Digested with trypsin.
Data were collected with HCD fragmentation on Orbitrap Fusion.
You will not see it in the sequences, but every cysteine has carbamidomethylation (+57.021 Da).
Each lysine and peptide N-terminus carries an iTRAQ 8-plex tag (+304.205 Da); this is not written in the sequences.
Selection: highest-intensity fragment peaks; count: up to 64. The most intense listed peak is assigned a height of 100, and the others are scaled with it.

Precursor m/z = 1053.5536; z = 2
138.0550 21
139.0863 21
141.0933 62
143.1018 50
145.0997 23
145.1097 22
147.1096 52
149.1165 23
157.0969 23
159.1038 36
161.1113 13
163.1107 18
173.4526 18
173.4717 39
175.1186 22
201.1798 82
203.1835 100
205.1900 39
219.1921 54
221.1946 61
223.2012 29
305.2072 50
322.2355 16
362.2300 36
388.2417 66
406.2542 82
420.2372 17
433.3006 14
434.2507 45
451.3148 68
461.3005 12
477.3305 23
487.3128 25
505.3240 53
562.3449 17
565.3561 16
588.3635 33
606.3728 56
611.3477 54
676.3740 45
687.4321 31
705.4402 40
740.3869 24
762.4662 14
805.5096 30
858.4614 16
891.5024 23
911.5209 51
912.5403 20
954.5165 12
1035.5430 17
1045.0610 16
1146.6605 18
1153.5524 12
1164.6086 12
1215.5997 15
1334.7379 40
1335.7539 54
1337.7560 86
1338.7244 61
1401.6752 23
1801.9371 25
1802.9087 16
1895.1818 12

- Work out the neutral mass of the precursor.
  Using (m/z − 1.00728) × 2, the mass is 2105.093 Da.

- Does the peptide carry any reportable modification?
  No reportable modification.

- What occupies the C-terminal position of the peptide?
  K, lysine.

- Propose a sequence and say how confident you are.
  TVTVGETCTLECK
Probability: 99%
Other possibilities: none

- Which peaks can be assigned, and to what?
  b1 = 406.2542; y1 = 451.3148; b3 = 606.3728; y2 = 611.3477; b2 = 505.3240; b4 = 705.4402; b3-H2O = 588.3635; b4-H2O = 687.4321; b2-H2O = 487.3128; y3 = 740.3869; a2 = 477.3305; y9 = 1401.6752; b6 = 891.5024; y7 = 1215.5997; b5 = 762.4662; y5 = 954.5165

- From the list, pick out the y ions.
  y1, y2, y3, y5, y7 and y9.

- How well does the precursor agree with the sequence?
  The deviation from the calculated m/z of 1053.5552 is -1.5 ppm.

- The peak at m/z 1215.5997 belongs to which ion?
  m/z 1215.5997 = y7; the last 7 residues (TCTLECK), charge 1+.